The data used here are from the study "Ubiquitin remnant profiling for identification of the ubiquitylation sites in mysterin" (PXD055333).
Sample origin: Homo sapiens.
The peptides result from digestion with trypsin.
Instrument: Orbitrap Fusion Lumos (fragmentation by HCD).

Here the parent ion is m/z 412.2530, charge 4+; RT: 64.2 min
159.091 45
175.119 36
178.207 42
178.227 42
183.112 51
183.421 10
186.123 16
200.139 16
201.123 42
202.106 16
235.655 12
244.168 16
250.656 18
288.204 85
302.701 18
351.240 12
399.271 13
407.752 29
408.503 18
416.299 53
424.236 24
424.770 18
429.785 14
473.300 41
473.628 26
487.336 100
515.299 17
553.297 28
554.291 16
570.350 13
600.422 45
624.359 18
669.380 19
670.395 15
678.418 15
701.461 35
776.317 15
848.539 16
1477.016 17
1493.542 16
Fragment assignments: 175.12 is y1; 288.20 is y2; 416.30 is y3; 487.34 is y4; 244.17 is y4++; 600.42 is y5; 701.46 is y6; 351.24 is y6++; 848.54 is y7; 424.77 is y7++; 473.30 is y11+++; 399.27 is y3-NH3; 200.14 is y3-NH3++; 235.66 is y4-NH3++; 553.30 is b4-H2O; 201.12 is a2; 407.75 is precursor-H2O++++; 570.35 is int. WRVK; 159.09 is immonium W
Top hit: EVWRVKFTLAKIR
Confidence: 99%
Elemental formula: C78H128N22O17; Theoretical neutral mass: 1644.9828 Da; Matched intensity: 60%; Protein: Small ribosomal subunit protein uS4 (RPS9, P46781); Residues: 42-54; Species: Homo sapiens; Order not fixed by the main ion series: E1-V2, W3-K6